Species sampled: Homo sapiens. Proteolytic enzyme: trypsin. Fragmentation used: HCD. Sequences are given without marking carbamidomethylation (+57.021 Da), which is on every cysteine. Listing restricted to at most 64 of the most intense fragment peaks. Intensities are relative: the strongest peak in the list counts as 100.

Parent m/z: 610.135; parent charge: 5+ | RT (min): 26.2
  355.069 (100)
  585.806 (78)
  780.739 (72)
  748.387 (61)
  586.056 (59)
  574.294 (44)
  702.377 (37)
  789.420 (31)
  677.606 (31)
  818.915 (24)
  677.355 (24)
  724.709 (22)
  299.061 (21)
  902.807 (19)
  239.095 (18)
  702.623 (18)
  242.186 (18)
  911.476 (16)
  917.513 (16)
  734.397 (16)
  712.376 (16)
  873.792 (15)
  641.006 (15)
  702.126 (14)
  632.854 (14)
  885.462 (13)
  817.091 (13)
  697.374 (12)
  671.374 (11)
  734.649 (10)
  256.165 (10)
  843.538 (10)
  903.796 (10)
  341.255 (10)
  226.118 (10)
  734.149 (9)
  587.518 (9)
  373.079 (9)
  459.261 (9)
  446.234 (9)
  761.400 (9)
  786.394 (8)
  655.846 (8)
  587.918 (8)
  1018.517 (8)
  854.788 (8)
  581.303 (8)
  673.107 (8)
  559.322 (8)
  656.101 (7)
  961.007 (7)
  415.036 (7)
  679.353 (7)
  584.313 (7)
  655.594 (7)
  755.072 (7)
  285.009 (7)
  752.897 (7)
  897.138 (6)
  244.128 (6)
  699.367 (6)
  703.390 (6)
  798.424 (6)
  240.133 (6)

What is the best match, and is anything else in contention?
1) IKVSGLGEKVDVGKDQEFTVKSKGAGGQGK - very high

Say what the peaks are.
446.234,y5
574.294,y7
789.420,y9
917.513,y10
459.261,y10^2
559.322,y12^2
632.854,y13^2
697.374,y14^2
761.400,y15^2
818.915,y16^2
911.476,y18^2
961.007,y19^2
641.006,y19^3
1018.517,y20^2
679.353,y20^3
712.376,y21^3
755.072,y22^3
817.091,y24^3
854.788,y25^3
873.792,y26^3
902.807,y27^3
587.518,y29^5
242.186,b2
341.255,b3
752.897,y15-NH3^2
226.118,VSG-H2O internal
244.128,VSG internal